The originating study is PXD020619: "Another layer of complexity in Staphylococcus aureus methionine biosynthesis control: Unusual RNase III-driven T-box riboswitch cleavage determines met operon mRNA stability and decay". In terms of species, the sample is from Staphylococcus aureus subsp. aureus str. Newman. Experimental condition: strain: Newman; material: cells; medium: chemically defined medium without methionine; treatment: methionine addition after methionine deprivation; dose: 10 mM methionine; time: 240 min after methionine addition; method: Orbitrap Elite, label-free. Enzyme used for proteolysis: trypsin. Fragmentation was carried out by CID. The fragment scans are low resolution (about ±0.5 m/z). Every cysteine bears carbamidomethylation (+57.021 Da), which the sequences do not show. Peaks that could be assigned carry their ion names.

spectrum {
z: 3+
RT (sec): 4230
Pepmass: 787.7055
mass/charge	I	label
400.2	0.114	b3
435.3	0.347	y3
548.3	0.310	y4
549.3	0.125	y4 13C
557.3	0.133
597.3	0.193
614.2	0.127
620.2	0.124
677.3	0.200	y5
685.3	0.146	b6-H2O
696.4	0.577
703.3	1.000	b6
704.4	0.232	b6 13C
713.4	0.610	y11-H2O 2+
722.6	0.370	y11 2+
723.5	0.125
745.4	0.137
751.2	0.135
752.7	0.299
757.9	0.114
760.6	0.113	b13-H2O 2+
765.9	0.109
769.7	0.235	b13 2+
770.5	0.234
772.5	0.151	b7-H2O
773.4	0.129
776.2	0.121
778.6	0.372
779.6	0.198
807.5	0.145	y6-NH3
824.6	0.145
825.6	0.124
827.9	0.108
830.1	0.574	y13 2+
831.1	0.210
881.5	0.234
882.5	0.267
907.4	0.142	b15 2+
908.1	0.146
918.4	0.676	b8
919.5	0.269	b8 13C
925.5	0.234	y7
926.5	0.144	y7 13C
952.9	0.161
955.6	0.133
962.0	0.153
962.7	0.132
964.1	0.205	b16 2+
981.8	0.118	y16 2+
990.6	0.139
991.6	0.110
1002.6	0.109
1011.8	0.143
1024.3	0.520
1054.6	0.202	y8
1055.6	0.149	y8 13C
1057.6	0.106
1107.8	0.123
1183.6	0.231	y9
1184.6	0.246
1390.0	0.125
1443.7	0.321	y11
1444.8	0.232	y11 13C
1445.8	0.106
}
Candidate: RQDTSDSKPYEETFEIPYR - very strong, 99%
Molecular formula: C103H153N27O37
Calculated mass: 2360.0921 Da
Mass error: +1.1 ppm
Matched intensity: 53%
Bonds covered: 10 of 18
Protein: succinate dehydrogenase (sdhB, A0A0H3KFW0)
Location: 29-47
Organism: Staphylococcus aureus
Order not fixed by the main ion series: R1-D3, T4-D6, S7-K8, P9-Y10, P17-R19